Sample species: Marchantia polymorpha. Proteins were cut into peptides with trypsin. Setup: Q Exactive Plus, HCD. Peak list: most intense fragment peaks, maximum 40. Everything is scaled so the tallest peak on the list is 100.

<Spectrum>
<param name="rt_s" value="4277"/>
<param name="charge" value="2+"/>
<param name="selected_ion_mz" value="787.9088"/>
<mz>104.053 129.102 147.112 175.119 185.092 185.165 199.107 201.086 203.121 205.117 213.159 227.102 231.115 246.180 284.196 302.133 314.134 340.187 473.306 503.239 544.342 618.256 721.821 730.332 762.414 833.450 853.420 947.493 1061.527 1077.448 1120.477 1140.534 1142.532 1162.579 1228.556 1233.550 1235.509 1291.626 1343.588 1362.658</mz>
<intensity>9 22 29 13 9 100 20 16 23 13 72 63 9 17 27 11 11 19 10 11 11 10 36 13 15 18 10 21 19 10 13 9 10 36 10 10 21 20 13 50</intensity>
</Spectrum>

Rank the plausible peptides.
VIAETNNAW[+31.9898]ANLVK, strong, 90%

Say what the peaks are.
[(129.102, "y1-18"), (147.112, "y1"), (185.165, "a2"), (201.086, "int. AE"), (213.159, "b2"), (246.180, "y2"), (284.196, "b3"), (302.133, "int. AET"), (473.306, "y4"), (544.342, "y5"), (762.414, "y6"), (833.450, "y7"), (947.493, "y8"), (1061.527, "y9"), (1162.579, "y10"), (1291.626, "y11"), (1362.658, "y12")]

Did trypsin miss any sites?
Zero missed sites.

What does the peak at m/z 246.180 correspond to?
Peak m/z 246.180 -> y2: the last 2 residues (VK), charge 1+.

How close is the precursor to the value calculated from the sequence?
Taking 787.9123 as the calculated m/z, the error equals -4.4 ppm.

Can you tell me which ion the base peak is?
Ion: a2. m/z: 185.165. Corresponds to the first 2 residues (VI), charge 1+, minus CO.